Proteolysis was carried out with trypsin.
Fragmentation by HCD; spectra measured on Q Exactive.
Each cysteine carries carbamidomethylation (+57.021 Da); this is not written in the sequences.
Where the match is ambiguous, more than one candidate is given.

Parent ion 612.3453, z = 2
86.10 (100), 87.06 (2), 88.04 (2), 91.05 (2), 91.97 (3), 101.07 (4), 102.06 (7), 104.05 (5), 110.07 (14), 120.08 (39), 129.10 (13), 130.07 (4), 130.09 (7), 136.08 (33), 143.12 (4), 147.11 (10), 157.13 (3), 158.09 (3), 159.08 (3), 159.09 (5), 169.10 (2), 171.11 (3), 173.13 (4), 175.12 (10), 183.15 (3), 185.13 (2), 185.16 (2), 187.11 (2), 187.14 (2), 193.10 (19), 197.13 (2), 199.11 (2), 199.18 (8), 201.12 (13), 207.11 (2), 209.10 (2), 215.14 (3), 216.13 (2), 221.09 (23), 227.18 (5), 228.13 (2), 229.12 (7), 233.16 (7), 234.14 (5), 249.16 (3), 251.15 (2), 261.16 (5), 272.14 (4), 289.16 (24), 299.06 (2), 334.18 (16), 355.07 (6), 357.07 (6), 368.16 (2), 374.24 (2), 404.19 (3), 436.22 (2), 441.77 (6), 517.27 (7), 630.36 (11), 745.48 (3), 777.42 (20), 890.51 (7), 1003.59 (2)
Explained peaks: immonium L/I 86.10, immonium F 120.08, immonium Y 136.08, y2 289.16, b2 221.09, y6 777.42, a2 193.10, b3 334.18, internal LD-CO 201.12, y5 630.36, y1 175.12, internal LL-CO 199.18, y4 517.27, internal LF-CO 233.16, internal LD 229.12, y7 890.51, internal LF 261.16, internal LL 227.18, y2-NH3 272.14, y3 404.19, y1-NH3 158.09, immonium D 88.04, immonium N 87.06, internal LLF 374.24, y8 1003.59
Match: GYLLFILDNR [99%]
Mods: none | Elemental formula: C58H90N14O15 | Error: +4.1 ppm | Explained intensity: 71% | Backbone bonds with an ion: 8 of 9 | Measured neutral mass: 1222.676 Da